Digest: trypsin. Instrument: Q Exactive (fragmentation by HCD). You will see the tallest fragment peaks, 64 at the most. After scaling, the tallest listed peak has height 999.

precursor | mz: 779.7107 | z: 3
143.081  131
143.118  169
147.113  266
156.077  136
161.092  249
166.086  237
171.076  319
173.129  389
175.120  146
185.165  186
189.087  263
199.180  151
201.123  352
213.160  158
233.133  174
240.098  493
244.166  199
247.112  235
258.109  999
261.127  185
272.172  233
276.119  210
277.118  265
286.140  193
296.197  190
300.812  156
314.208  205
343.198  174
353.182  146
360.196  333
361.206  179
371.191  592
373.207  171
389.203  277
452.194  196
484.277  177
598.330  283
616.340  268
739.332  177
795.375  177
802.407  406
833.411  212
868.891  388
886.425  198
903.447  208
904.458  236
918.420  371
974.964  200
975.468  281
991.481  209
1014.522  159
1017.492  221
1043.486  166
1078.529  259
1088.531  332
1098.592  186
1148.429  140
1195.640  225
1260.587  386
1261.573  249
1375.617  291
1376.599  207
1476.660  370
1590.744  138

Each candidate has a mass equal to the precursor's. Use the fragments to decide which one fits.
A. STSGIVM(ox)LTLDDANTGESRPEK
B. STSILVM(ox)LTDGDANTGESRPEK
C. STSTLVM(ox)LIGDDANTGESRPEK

Best fit: B
The number of matched b and y ions is 9 for A, 17 for B and 10 for C.

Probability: 99%
Explained peaks:
| m/z | ion |
|---|---|
| 258.109 | b3-H2O |
| 371.191 | b4-H2O |
| 802.407 | y7 |
| 173.129 | internal SI-CO |
| 868.891 | y16(2+) |
| 1260.587 | y12 |
| 918.420 | y17(2+) |
| 1476.660 | y14 |
| 201.123 | internal SI |
| 360.196 | internal LVM(ox) |
| 1088.531 | y10 |
| 171.076 | b2-H2O |
| 1375.617 | y13 |
| 598.330 | y5-H2O |
| 975.468 | y18(2+) iso1 |
| 389.203 | b4 |
| 616.340 | y5 |
| 147.113 | y1 |
| 189.087 | b2 |
| 161.092 | a2 |
| 904.458 | y8 iso1 |
| 247.112 | internal VM(ox) |
| 1017.492 | y9 |
| 276.119 | b3 |
| 903.447 | y8 |
| 314.208 | internal SIL |
| 974.964 | y18(2+) |
| 886.425 | y8-NH3 |
| 296.197 | internal SIL-H2O |
| 185.165 | internal LV-CO |
| 261.127 | internal M(ox)L |
| 361.206 | a4 |
| 484.277 | b5-H2O |
| 795.375 | y15(2+) |
| 233.133 | internal M(ox)L-CO |
| 373.207 | y3 |
| 213.160 | internal LV |